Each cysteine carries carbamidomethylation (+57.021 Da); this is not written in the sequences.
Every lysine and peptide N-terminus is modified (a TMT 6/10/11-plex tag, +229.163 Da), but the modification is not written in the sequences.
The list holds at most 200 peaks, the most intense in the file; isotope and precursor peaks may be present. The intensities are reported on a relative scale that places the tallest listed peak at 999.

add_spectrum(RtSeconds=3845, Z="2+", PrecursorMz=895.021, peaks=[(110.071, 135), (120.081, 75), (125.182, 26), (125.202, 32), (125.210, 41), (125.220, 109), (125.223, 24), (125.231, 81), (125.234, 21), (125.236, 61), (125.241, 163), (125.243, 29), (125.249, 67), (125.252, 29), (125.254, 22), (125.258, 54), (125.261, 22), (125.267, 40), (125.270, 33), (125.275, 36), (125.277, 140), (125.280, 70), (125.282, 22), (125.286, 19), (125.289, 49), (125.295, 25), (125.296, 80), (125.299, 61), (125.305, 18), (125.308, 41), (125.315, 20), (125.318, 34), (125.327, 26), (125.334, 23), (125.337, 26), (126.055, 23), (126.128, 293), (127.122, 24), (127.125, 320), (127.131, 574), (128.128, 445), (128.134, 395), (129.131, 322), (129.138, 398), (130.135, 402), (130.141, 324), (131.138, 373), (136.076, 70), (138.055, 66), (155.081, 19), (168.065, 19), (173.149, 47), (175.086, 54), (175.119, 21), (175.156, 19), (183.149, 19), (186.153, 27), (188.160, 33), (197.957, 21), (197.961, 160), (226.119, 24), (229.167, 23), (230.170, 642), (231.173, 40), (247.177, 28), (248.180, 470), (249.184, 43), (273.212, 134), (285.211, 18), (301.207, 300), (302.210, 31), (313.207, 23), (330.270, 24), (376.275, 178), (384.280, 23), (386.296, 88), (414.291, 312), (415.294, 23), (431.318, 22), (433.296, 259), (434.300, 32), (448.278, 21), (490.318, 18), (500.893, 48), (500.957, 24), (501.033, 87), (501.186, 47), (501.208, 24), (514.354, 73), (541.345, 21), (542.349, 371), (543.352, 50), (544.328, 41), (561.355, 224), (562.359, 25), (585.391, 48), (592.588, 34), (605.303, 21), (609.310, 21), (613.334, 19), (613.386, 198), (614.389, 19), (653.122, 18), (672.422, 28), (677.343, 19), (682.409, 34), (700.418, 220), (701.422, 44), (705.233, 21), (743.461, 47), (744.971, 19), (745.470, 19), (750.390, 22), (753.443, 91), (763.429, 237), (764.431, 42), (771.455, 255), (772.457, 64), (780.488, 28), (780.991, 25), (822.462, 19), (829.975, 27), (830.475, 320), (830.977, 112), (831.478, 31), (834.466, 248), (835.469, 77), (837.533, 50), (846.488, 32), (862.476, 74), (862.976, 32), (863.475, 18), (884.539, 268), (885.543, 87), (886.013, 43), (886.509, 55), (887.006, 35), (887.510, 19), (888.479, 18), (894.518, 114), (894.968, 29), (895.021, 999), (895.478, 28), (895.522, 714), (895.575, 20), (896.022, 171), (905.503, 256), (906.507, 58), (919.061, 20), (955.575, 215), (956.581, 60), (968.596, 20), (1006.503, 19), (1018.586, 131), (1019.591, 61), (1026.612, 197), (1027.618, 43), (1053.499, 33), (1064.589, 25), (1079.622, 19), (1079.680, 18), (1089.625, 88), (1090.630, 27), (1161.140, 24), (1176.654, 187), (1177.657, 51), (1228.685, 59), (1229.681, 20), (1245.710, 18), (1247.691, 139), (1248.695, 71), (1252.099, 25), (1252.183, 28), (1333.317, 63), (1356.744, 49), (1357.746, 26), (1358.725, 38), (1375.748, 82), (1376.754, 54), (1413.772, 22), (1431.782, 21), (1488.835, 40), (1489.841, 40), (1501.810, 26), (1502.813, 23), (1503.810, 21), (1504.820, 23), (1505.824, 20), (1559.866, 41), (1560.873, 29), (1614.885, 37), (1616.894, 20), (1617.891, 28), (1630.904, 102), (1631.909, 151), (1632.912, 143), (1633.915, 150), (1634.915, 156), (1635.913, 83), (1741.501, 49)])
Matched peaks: {"376.275": "y1", "433.296": "y2", "561.355": "y3", "763.429": "y4", "834.466": "y5", "905.503": "y6", "1018.586": "y7", "1089.625": "y8", "1176.654": "y9", "1247.691": "y10", "1375.748": "y11", "1488.835": "y12", "301.207": "b1", "414.291": "b2", "542.349": "b3", "613.386": "b4", "700.418": "b5", "771.455": "b6", "884.539": "b7", "955.575": "b8", "1026.612": "b9", "1228.685": "b10", "1356.744": "b11", "1413.772": "b12", "544.328": "y3-NH3", "888.479": "y6-NH3", "1358.725": "y11-NH3", "682.409": "b5-H2O", "753.443": "b6-H2O", "273.212": "a1", "386.296": "a2", "514.354": "a3", "585.391": "a4", "672.422": "a5", "743.461": "a6", "886.013": "precursor-H2O 2+", "886.509": "precursor-NH3 2+", "895.021": "precursor 2+", "230.170": "intact tag", "126.128": "reporter", "127.122": "reporter", "127.125": "reporter", "127.131": "reporter", "128.128": "reporter", "128.134": "reporter", "129.131": "reporter", "129.138": "reporter", "130.135": "reporter", "130.141": "reporter", "131.138": "reporter", "231.173": "intact tag 13C", "302.210": "b1 13C", "415.294": "b2 13C", "434.300": "y2 13C", "543.352": "b3 13C", "562.359": "y3 13C", "614.389": "b4 13C", "701.422": "b5 13C", "764.431": "y4 13C", "772.457": "b6 13C", "835.469": "y5 13C", "885.543": "b7 13C", "887.006": "precursor-NH3 2+ 13C", "887.510": "precursor-NH3 2+ 13C2", "895.522": "precursor 2+ 13C", "896.022": "precursor 2+ 13C2", "906.507": "y6 13C", "956.581": "b8 13C", "1019.591": "y7 13C", "1027.618": "b9 13C", "1090.630": "y8 13C", "1177.657": "y9 13C", "1229.681": "b10 13C", "1248.695": "y10 13C", "1357.746": "b11 13C", "1376.754": "y11 13C", "1489.841": "y12 13C"}
First choice: ALQASALAAW[Oxidation]QGK
Reliability: 90%
Elemental formula: C75[13C]8H135N19[15N]2O22
Monoisotopic mass: 1788.0300 Da
Bond coverage: 12 of 12
From protein: Fructose-bisphosphate aldolase (aldob, A0A8C5BGC0)
Species: Gadus morhua
Residues whose order the peaks leave open: none

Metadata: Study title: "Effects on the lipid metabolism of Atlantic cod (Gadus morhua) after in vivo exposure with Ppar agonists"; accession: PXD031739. The sample under study is from Gadus morhua. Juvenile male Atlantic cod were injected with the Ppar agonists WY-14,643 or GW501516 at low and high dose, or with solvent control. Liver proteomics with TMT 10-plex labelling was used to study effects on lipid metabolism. Sample details: material: liver. Digested with trypsin. Instrument = Q Exactive; fragmentation = HCD.